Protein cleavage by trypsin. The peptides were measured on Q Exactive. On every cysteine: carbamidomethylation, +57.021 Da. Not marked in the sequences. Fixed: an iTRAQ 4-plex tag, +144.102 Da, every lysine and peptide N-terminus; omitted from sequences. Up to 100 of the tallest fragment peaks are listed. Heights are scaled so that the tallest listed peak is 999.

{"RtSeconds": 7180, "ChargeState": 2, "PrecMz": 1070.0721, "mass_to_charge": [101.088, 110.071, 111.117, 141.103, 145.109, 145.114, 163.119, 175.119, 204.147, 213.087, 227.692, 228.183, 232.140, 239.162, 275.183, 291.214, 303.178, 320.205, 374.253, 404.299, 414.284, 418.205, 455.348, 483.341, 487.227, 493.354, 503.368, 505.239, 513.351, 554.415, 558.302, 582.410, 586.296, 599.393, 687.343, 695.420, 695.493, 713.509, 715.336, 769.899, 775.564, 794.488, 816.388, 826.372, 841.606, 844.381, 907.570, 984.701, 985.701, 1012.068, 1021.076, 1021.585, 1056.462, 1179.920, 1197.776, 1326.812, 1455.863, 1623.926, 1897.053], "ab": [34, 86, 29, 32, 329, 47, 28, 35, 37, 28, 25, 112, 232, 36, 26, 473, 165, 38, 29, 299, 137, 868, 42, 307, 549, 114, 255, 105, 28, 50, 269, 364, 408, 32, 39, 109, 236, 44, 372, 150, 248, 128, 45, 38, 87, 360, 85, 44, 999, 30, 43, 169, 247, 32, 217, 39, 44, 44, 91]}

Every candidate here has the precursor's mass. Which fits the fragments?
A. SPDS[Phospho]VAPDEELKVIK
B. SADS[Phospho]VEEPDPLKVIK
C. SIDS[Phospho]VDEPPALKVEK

The answer is B. Totals of matched b and y ions: 5 for A, 12 for B and 2 for C.

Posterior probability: 0.99
Labelled peaks:
  145.109 tag ion
  204.147 a1
  213.087 internal-PD
  232.140 b1
  275.183 a2
  291.214 y1
  303.178 b2
  404.299 y2
  418.205 b3
  483.341 internal-PLK
  487.227 b4-H3PO4
  503.368 y3
  582.410 internal-PLKV
  586.296 b5-H3PO4
  599.393 y8^2
  695.420 internal-PDPLK
  695.493 internal-PLKVI
  715.336 b6-H3PO4
  769.899 b12-H3PO4^2
  775.564 y4
  794.488 internal-PDPLKV
  844.381 b7-H3PO4
  985.701 y6
  1021.076 precursor-H3PO4^2
  1056.462 b9-H3PO4
  1197.776 y8
  1326.812 y9
  1455.863 y10